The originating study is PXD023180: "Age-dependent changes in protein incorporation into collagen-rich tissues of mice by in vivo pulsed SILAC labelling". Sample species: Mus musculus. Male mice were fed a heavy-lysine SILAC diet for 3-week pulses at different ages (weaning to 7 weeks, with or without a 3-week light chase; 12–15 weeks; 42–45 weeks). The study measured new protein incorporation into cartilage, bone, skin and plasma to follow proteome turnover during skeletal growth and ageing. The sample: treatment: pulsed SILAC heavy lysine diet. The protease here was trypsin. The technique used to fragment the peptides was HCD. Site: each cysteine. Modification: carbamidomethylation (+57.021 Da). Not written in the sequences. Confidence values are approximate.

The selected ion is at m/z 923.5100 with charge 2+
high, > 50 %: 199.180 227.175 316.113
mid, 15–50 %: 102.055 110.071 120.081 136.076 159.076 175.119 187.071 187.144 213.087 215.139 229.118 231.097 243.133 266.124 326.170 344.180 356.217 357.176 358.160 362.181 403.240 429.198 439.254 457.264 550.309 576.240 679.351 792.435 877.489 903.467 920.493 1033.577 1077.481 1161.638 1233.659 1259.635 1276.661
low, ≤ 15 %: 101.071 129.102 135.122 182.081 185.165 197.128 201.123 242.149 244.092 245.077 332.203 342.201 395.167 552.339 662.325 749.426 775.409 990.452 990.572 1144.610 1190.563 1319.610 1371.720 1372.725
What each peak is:
175.12,y1
332.20,y2
403.24,y3
550.31,y4
679.35,y5
792.44,y6
920.49,y7
1033.58,y8
1161.64,y9
1276.66,y10
227.18,b2
356.22,b3
457.26,b4
662.33,y5-NH3
775.41,y6-NH3
903.47,y7-NH3
1144.61,y9-NH3
1259.64,y10-NH3
1372.73,y11-NH3
439.25,b4-H2O
552.34,b5-H2O
199.18,a2
187.14,internal-TI-CO
197.13,internal-TI-H2O
201.12,internal-ID-CO
213.09,internal-ET-H2O
215.14,internal-TI
229.12,internal-ID
231.10,internal-ET
242.15,internal-QL
243.13,internal-LE
244.09,internal-DQ
326.17,internal-LET-H2O
344.18,internal-LET
357.18,internal-IDQ
101.07,imm. Q
102.06,imm. E
120.08,imm. F
Proposed sequence: LLETIDQLQLEFAR[+0.9840]R [0.65]; else LLETIDQLQLEFARR[+0.9840] [0.25]
Organism: Mus musculus